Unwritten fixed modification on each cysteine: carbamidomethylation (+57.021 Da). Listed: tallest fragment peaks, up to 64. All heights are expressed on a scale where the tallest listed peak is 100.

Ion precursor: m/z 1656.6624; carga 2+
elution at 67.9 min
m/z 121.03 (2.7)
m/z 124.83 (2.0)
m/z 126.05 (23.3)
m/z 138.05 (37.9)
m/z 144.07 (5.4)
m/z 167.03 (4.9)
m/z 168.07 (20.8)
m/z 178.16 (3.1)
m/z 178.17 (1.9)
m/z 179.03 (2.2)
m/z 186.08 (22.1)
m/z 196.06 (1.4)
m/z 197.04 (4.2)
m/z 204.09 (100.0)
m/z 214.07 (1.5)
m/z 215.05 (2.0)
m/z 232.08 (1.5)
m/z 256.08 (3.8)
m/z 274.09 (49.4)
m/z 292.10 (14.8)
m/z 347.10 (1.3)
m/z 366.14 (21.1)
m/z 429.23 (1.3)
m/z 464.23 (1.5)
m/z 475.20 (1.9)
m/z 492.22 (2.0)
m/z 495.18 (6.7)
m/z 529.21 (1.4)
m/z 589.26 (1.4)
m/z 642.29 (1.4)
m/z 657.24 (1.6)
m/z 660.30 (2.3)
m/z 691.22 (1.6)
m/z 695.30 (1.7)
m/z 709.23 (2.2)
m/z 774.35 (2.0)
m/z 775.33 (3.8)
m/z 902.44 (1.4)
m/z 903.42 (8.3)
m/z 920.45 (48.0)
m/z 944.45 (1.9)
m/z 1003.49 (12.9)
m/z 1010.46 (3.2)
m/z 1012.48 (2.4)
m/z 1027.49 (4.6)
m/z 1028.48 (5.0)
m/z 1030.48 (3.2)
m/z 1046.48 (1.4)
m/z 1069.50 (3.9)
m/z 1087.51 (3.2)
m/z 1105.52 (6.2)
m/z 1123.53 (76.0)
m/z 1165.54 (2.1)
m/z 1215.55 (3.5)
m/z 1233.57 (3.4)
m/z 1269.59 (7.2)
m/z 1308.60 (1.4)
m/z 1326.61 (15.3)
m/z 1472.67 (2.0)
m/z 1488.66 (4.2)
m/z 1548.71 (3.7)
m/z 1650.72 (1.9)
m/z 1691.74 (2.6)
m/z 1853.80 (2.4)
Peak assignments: oxonium HexNAc fragment = 138.05, oxonium HexNAc fragment = 144.07, oxonium HexNAc-2H2O = 168.07, oxonium HexNAc-H2O = 186.08, oxonium HexNAc = 204.09, oxonium NeuAc-H2O = 274.09, oxonium NeuAc = 292.10, oxonium HexHexNAc = 366.14, b4 = 429.23, y4-NH3 = 475.20, y4 = 492.22, b5 = 589.26, b6-H2O = 642.29, oxonium HexHexNAcNeuAc = 657.24, b6 = 660.30, b7 = 774.35, Y0 = 920.45, Y1 = 1123.53, Y1+Fuc = 1269.59, Y2 = 1326.61, Y2+Fuc = 1472.67, Y3 = 1488.66, Y4 = 1650.72
Matches:
1. LSVECAN[+2391.8569]K 0.90
Modified residues: an N-glycan of composition HexNAc5Hex4Fuc1NeuAc2 on N7; Theoretical neutral mass: 3311.3002 Da; Mass error: +3.0 ppm; Cleavages seen: 4 of 7; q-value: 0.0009; Protein: Synaptophysin (Syp, Q62277); Taxon: Mus musculus; Residues whose order the peaks leave open: L1-E4

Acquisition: Experimental condition: organism: Mus musculus; material: brain; treatment: untreated; extract: C18 desalting, MAX then HILIC glycopeptide enrichment. Proteolysis: trypsin. MS instrument: Orbitrap Fusion Lumos | fragmentation: HCD.